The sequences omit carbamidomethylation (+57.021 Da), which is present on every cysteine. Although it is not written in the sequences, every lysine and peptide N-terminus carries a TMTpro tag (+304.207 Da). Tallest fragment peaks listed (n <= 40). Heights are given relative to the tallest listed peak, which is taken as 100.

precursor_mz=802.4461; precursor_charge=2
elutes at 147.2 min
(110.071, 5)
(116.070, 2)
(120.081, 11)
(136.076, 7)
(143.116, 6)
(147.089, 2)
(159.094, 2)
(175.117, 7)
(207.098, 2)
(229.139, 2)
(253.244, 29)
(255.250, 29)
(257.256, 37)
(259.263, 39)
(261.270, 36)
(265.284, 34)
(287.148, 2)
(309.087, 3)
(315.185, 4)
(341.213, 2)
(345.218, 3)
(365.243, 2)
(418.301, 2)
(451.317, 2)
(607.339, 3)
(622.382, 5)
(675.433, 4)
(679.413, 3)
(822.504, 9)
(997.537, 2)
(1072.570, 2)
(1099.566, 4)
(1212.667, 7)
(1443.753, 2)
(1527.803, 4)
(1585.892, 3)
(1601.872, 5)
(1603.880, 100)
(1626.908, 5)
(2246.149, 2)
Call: IFTMAEVYGIR
How sure: 0.90
PTMs: only the fixed ones | Intensity explained: 31% | Cleavages seen: 4 of 10 | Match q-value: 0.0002 | Measured neutral mass: 1602.878 Da | Order taken from the database: F2-E6, V7-Y8, G9-I10
Fragment ions: {"120.081": "imm F", "136.076": "imm Y", "175.117": "y1", "345.218": "y3", "418.301": "b1", "997.537": "b6", "1603.880": "parent"}

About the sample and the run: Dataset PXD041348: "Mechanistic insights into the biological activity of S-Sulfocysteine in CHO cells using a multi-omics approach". In terms of species, the sample is from Cricetulus griseus. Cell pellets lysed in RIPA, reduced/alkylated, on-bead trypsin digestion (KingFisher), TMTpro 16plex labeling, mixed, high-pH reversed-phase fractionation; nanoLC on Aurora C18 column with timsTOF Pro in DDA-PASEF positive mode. The sample: run type: fraction series; strain: CHO-K1 GS; material: cells; extract: tryptic peptides, high pH reversed-phase fraction; fraction: fraction 4. The digest was prepared with trypsin. The measurements were made on timsTOF Pro.